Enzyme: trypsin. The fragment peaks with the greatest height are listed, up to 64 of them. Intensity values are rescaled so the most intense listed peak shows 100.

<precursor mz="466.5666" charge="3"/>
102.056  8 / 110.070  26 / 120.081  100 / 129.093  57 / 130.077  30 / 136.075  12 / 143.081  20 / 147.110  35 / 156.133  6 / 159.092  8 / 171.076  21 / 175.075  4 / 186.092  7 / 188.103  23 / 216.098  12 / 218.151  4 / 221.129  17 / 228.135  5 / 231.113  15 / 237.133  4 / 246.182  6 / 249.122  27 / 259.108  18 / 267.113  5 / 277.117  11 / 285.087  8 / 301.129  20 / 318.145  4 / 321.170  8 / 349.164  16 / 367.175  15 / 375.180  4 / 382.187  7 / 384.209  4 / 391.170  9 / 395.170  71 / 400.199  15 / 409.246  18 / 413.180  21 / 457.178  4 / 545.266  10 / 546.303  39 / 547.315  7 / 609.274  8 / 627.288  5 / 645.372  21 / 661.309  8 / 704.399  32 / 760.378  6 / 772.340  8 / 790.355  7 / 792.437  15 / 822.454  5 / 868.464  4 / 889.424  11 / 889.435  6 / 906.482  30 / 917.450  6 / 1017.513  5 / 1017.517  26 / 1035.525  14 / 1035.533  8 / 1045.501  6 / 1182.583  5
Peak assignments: 147.110 (y1 +K) | 246.182 (y2 +V) | 409.246 (y3 +Y) | 546.303 (y4 +H) | 645.372 (y5 +V) | 792.437 (y6 +F) | 906.482 (y7 +N) | 1035.525 (y8 +E) | 1182.583 (y9 +F) | 216.098 (b2 +NT) | 1017.513 (y8-H2O) | 188.103 (a2) | 400.199 (int VHY) | 102.056 (immonium E) | 110.070 (immonium H) | 120.081 (immonium F) | 136.075 (immonium Y)
Possible identities:
1. NTFENFVHYVK	99%
Modified residues: none | Elemental formula: C66H92N16O18 | Calculated mass: 1396.6776 Da | Precursor error: +0.3 ppm | Matched intensity: 39% | Cleavages seen: 9 of 10 | Measured neutral mass: 1396.678 Da